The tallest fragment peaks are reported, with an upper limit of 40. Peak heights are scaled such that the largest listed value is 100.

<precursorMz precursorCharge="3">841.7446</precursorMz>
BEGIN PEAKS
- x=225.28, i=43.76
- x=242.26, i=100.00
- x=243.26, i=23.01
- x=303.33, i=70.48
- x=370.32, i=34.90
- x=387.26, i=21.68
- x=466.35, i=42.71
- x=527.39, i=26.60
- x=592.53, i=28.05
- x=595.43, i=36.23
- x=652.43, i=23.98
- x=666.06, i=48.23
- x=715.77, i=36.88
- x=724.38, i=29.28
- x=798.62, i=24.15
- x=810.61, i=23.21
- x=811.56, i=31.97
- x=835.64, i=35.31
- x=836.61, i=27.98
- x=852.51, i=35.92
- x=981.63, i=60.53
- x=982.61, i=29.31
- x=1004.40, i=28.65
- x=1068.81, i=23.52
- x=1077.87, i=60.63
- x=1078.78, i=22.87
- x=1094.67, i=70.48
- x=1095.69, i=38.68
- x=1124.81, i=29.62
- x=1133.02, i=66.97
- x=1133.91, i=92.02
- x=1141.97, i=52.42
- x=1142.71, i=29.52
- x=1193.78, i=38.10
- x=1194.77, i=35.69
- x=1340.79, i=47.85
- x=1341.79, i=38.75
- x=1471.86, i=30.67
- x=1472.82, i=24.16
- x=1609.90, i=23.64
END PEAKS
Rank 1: LQQFFNHHMFVLEQEEYK[Formyl]K, high, 90%
Modified residues: formylation on K18
Molecular formula: C117H167N29O32S
Precursor mass error: +2.7 ppm
Intensity explained: 68%
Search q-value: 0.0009
Residues the ladder does not order: L1-Q2, F5-H8, K18-K19
Assigned peaks:
242.26: b2
303.33: y2
1094.67: y8
1077.87: y16^2
981.63: y7
1141.97: y17^2
666.06: b10^2
1340.79: y10
225.28: b2-NH3
466.35: y3
1341.79: y10 iso1
1095.69: y8 iso1
1193.78: y9
715.77: b11^2
595.43: y4
852.51: y6
1194.77: y9 iso1
370.32: b3
1471.86: y11
982.61: y7 iso1
724.38: y5
1004.40: y15^2
592.53: b9^2
1472.82: y11 iso1
1068.81: y16-H2O^2

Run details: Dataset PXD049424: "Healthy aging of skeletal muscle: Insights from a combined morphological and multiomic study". Sample origin: Homo sapiens. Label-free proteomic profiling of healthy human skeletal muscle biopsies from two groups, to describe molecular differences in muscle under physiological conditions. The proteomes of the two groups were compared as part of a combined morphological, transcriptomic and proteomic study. The sample: material: skeletal muscle biopsy; clinical group: healthy (no neuromuscular disorder); extract: whole tissue protein lysate, tryptic digest. Digest: trypsin. Run on Orbitrap Fusion Lumos, fragmented with HCD. Fragments were measured at unit resolution, so match them within 0.5 m/z.